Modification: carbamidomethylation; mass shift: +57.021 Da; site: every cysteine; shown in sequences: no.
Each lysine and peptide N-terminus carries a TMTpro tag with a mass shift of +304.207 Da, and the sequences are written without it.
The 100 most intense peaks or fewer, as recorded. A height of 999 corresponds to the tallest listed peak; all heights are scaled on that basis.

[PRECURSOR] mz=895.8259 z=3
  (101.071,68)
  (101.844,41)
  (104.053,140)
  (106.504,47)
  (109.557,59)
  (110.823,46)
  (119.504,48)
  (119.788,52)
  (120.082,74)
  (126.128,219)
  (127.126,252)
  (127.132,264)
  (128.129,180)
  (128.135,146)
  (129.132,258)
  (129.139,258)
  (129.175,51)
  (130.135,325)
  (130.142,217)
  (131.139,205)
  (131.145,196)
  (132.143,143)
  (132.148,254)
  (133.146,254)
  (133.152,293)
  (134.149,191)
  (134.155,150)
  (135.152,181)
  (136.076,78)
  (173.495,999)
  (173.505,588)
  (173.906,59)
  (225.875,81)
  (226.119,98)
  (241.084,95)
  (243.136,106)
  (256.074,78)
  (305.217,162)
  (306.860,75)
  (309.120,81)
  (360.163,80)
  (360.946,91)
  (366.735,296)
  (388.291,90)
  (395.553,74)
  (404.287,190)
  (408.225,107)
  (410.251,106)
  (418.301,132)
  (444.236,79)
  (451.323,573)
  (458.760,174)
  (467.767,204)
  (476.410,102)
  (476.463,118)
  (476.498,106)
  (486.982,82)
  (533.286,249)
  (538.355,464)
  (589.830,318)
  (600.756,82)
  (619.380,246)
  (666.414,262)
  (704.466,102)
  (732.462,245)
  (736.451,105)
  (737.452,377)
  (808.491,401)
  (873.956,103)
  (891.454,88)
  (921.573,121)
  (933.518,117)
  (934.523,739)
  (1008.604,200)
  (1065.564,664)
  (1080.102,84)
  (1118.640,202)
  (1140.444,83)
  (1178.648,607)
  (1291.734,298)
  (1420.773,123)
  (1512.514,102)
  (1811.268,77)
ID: VSQISDMILEEQSLAAQSK, very strong, 99%
Mods: only the fixed ones
Calculated monoisotopic mass: 2684.4552 Da
Precursor mass error: +0.3 ppm
Intensity explained: 63%
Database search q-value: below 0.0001
Organism: Mus musculus
Order not fixed by the main ion series: S2-Q3, S5-D6, E11-Q12
Explained peaks: {"934.523": "b6", "1065.564": "b7", "1178.648": "b8", "451.323": "y1", "538.355": "y2", "808.491": "y5", "737.452": "y4", "130.135": "reporter ion", "1291.734": "b9", "133.152": "reporter ion", "127.132": "reporter ion", "666.414": "y3", "129.139": "reporter ion", "129.132": "reporter ion", "133.146": "reporter ion", "132.148": "reporter ion", "127.126": "reporter ion", "619.380": "b3", "732.462": "b4", "126.128": "reporter ion", "130.142": "reporter ion", "131.139": "reporter ion", "1008.604": "y7", "131.145": "reporter ion", "134.149": "reporter ion", "404.287": "b1", "135.152": "reporter ion", "128.129": "reporter ion", "305.217": "whole tag", "134.155": "reporter ion", "128.135": "reporter ion", "132.143": "reporter ion", "104.053": "immonium M", "1420.773": "b10", "921.573": "y6", "243.136": "int. LE", "704.466": "a4", "360.163": "int. DMI", "101.071": "immonium Q"}

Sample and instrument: Source organism: Mus musculus. The proteins underwent trypsin digestion. Spectra were acquired by HCD fragmentation; the instrument was Orbitrap Fusion.